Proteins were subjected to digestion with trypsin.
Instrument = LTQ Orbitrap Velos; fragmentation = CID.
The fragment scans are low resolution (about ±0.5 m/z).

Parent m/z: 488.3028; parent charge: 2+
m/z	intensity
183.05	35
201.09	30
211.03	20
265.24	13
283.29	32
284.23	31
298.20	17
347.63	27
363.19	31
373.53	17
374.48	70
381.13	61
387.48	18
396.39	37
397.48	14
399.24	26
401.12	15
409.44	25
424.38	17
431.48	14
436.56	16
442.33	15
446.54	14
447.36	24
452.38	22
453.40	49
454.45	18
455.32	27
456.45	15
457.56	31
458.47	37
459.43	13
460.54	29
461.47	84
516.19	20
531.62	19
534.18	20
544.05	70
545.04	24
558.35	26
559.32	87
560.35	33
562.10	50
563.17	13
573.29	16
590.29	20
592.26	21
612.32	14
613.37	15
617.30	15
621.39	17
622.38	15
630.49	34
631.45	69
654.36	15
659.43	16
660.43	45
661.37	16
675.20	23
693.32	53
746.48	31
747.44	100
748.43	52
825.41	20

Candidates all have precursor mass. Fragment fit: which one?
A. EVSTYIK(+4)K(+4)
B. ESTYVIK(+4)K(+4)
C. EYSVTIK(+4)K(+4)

A = EVSTYIK(+4)K(+4). For the b and y ions, the match counts are 8 for A, 4 for B and 4 for C.

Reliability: 99%
Fragment assignments: {"a2": 201.09, "b2-H2O": 211.03, "y2-H2O": 265.24, "y2": 283.29, "b3-H2O": 298.20, "y6 2+": 374.48, "y3": 396.39, "y3 isotope": 397.48, "b4-H2O": 399.24, "y4": 559.32, "y4 isotope": 560.35, "y5": 660.43, "y5 isotope": 661.37, "b6": 693.32, "y6": 747.44, "y6 isotope": 748.43, "b7": 825.41}